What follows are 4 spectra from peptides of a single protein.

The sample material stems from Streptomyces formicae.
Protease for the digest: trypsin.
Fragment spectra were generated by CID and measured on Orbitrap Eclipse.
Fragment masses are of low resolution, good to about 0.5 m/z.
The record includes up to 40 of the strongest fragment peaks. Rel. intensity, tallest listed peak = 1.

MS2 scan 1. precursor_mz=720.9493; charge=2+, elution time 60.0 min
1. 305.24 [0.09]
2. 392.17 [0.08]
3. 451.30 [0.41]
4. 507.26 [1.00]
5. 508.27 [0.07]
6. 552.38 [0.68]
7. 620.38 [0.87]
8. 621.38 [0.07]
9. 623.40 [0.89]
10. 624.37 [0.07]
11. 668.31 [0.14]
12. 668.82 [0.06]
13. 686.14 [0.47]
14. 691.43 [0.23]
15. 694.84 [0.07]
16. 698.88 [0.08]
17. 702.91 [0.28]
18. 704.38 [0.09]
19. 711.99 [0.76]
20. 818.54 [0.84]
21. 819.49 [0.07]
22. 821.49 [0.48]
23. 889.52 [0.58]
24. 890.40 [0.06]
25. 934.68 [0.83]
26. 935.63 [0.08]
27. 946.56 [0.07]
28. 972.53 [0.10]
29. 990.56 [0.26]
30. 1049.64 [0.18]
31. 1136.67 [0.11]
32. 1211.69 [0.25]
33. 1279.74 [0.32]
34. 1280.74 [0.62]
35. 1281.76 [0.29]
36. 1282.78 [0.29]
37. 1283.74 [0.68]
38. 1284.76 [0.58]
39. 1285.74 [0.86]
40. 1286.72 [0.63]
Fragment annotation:
ion	m/z
b2	507.26
y3	623.40
b3	620.38
b5	818.54
y6	934.68
parent-18(2+)	711.99
y2	552.38
b6	889.52
y5	821.49
y1	451.30
b7	990.56
a4	691.43
y7	1049.64
b7-18	972.53
y4-18	704.38
y6 13C	935.63
b1	392.17
b5 13C	819.49
y3 13C	624.37
b2 13C	508.27
b3 13C	621.38
b6 13C	890.40
Proposed peptide: (tmtpro)-SDIVVATK(tmtpro), 99%

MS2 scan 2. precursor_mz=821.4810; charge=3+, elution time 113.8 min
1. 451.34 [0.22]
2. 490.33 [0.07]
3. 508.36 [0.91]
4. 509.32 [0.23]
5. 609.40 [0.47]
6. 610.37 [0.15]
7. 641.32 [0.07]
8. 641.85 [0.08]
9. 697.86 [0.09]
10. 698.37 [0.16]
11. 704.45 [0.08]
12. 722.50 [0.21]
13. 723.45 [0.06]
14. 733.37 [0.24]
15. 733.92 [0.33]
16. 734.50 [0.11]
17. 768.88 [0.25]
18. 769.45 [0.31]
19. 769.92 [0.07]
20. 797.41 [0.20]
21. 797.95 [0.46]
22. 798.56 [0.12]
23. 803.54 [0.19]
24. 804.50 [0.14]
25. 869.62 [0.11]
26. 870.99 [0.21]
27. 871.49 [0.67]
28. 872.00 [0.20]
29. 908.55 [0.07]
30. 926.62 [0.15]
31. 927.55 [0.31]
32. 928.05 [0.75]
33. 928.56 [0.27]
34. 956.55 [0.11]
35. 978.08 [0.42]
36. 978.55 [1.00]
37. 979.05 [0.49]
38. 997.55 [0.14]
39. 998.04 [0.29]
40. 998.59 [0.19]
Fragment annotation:
ion	m/z
b17(2+)	978.55
y2	508.36
y3	609.40
b12(2+)	733.92
b16(2+)	927.55
b13(2+)	768.88
y2 13C	509.32
y1	451.34
b15(2+) or y14-18(2+)	870.99
y4	722.50
b14(2+)	797.41
b6	803.54
b11(2+)	698.37
y3 13C	610.37
y6	926.62
y7	997.55
y5	869.62
b10(2+)	641.85
y6-18	908.55
y2-18	490.33
y4 13C	723.45
Proposed peptide: (tmtpro)-SGLAAVPYFALAAGFLTGK(tmtpro), 99%

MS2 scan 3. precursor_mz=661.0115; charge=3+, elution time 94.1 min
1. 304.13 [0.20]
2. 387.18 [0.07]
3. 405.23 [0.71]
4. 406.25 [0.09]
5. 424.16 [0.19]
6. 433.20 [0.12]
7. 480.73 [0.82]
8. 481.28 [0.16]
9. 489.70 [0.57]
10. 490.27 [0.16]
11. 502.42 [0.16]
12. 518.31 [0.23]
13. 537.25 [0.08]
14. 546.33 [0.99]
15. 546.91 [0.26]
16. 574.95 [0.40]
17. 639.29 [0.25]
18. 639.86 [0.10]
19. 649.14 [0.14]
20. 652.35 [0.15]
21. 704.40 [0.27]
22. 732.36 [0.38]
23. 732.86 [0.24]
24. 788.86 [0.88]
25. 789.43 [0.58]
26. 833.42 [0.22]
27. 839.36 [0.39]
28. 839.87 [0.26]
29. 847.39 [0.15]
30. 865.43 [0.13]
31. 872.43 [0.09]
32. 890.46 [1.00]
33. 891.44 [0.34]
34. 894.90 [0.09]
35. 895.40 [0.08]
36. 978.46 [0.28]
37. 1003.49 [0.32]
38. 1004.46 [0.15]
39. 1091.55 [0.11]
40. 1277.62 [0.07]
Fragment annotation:
ion	m/z
y7	890.46
b8(2+)	546.33
b12(2+)	788.86
b7-18(2+)	480.73
y3	405.23
b7(2+)	489.70
b9(2+)	574.95
b13(2+)	839.36
b11(2+)	732.36
y7 13C	891.44
y8	1003.49
b7	978.46
y5	704.40
b10(2+)	639.29
y4	518.31
y6	833.42
y2	304.13
y8(2+)	502.42
b6-18	847.39
y8 13C	1004.46
b6	865.43
b6(2+)	433.20
b8	1091.55
y7-18	872.43
b14-18(2+)	894.90
y3 13C	406.25
b8-18(2+)	537.25
b10	1277.62
y3-18	387.18
Proposed peptide: (tmtpro)-GGESETLIGEWLTER, 99%

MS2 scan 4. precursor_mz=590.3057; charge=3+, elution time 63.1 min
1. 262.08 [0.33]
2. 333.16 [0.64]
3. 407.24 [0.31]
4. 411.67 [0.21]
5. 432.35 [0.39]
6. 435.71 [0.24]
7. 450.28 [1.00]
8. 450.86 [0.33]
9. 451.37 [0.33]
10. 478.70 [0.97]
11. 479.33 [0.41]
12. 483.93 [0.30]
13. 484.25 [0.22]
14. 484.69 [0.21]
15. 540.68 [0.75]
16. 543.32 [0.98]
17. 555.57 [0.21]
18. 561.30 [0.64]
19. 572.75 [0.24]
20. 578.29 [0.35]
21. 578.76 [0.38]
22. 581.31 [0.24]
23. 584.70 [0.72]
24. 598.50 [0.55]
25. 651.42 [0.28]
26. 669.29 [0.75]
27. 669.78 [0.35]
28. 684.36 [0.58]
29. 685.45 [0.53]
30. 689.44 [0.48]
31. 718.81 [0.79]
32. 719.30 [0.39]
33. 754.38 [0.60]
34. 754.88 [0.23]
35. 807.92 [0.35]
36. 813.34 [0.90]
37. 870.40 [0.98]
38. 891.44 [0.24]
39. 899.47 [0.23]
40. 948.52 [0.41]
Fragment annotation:
ion	m/z
y8(2+)	450.28
y10(2+)	543.32
b5	870.40
y9(2+)	478.70
b4	813.34
b10(2+)	718.81
b7(2+)	540.68
b9(2+)	669.29
y3	333.16
y5	561.30
b11(2+)	754.38
b3	684.36
y6	689.44
y4	432.35
y2	262.08
b5(2+)	435.71
y8	899.47
b6(2+)	484.25
Proposed peptide: (tmtpro)-DTYEGPLQEVASR, 99%

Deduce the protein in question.
L-fuco-beta-pyranose dehydrogenase (KY5_3860c, A0A291QBD4).

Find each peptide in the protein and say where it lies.
GGESETLIGEWLTER (63-77), SDIVVATK (81-88), DTYEGPLQEVASR (190-202), SGLAAVPYFALAAGFLTGK (203-221).

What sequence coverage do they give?
Coverage by residue: 55 of 314 (18%).